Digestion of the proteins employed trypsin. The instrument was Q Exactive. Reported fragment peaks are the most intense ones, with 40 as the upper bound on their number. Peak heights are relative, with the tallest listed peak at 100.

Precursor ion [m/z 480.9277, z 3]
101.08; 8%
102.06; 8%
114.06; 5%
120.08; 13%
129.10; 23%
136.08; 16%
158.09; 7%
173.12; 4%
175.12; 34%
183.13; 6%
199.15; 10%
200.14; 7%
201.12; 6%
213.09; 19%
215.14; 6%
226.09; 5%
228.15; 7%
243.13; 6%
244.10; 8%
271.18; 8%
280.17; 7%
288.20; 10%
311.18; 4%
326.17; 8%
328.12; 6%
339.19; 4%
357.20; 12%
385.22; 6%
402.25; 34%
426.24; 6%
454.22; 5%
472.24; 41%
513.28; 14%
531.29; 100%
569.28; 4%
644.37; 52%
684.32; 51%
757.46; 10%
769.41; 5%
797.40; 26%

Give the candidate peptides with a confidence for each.
KVEDPDLLENIR
Posterior probability: 99%

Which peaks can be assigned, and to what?
158.09 y1-NH3 | 175.12 y1 | 215.14 internal-LE-CO | 243.13 internal-LE | 271.18 y2-NH3 | 288.20 y2 | 326.17 internal-PDL | 328.12 internal-DPD | 385.22 y3-NH3 | 402.25 y3 | 472.24 b4 | 513.28 y4-H2O | 531.29 y4 | 644.37 y5 | 684.32 b6 | 757.46 y6 | 769.41 a7 | 797.40 b7

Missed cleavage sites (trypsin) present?
It contains 1, located after K1.